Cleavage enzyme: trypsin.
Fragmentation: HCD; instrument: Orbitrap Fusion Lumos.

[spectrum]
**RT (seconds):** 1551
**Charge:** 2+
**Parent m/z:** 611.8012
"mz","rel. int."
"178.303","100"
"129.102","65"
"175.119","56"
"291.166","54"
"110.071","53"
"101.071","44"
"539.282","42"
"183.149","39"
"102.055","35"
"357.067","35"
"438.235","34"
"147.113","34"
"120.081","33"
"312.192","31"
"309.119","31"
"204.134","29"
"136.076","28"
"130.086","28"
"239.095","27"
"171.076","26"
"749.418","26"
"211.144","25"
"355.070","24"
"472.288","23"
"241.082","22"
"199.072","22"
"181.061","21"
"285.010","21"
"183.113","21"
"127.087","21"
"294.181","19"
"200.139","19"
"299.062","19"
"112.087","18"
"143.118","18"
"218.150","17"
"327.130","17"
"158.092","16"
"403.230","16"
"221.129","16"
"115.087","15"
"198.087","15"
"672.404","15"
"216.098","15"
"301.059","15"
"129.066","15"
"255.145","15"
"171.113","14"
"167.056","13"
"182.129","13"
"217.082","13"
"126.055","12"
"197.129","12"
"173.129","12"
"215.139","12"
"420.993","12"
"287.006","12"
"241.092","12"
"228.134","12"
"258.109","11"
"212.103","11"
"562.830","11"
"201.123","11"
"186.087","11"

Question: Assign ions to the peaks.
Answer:
- y1, 147.11
- y2, 204.13
- y3, 291.17
- y4, 438.24
- y5, 539.28
- y7, 749.42
- b2, 217.08
- y1-18, 129.10
- y1-17, 130.09
- b2-18, 199.07
- b3-18, 327.13
- a1, 102.06
- int PIT-18, 294.18
- int PIT, 312.19
- Imm-Q, 101.07
- Imm-F, 120.08

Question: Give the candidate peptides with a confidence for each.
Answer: ESQEPITFSGK (99%)

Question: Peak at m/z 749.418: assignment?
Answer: m/z 749.418 = y7; the last 7 residues (PITFSGK), charge 1+.